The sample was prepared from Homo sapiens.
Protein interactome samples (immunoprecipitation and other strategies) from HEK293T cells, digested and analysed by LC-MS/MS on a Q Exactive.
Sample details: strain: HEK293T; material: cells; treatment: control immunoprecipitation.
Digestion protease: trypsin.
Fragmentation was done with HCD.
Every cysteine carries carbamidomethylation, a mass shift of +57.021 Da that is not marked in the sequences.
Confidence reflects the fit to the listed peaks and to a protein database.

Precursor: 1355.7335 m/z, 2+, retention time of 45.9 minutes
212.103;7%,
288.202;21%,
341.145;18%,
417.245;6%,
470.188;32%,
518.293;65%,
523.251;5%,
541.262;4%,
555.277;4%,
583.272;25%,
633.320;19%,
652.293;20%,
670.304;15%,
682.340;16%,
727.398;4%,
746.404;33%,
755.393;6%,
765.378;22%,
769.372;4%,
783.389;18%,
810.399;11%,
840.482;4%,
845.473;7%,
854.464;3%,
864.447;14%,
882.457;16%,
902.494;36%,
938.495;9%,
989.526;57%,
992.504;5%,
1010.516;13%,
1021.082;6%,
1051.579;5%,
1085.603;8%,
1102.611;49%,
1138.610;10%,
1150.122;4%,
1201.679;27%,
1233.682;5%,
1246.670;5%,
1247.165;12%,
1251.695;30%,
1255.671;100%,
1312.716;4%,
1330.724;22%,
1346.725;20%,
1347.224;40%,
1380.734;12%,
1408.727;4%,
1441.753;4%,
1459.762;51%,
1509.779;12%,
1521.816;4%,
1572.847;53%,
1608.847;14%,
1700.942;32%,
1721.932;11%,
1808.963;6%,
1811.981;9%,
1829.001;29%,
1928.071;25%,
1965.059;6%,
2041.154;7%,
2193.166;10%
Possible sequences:
1. SLPNEEIVQKIEEVLSGVLDTELR 99%
Mods: none | Elemental formula: C118H200N30O42 | Calculated monoisotopic mass: 2709.4436 Da | Share of listed intensity explained: 96% | Bonds covered: 20 of 23 | Protein: Protein SON (SON, P18583) | Neutral mass: 2709.452 Da
Peaks accounted for:
mz,ion
212.10,internal PN
288.20,y2
341.15,internal PNE
417.25,y3
470.19,internal PNEE
518.29,y4
523.25,b5-H2O
541.26,b5
583.27,internal PNEEI
633.32,y5
652.29,b6-H2O
670.30,b6
682.34,internal PNEEIV
746.40,y6
755.39,b13(2+)
765.38,b7-H2O
783.39,b7
845.47,y7
854.46,a8
864.45,b8-H2O
882.46,b8
902.49,y8
989.53,y9
992.50,b9-H2O
1010.52,b9
1021.08,y18(2+)
1085.60,y19(2+)
1102.61,y10
1138.61,b10
1150.12,y20(2+)
1201.68,y11
1233.68,b11-H2O
1246.67,y22-H2O(2+)
1247.17,y22-NH3(2+)
1251.70,b11
1255.67,y22(2+)
1312.72,y12-H2O
1330.72,y12
1346.73,precursor-H2O(2+)
1347.22,precursor-NH3(2+)
1380.73,b12
1441.75,y13-H2O
1459.76,y13
1509.78,b13
1572.85,y14
1608.85,b14
1700.94,y15
1721.93,b15
1808.96,b16
1811.98,y16-NH3
1829.00,y16
1928.07,y17
1965.06,b18
2041.15,y18
2193.17,b20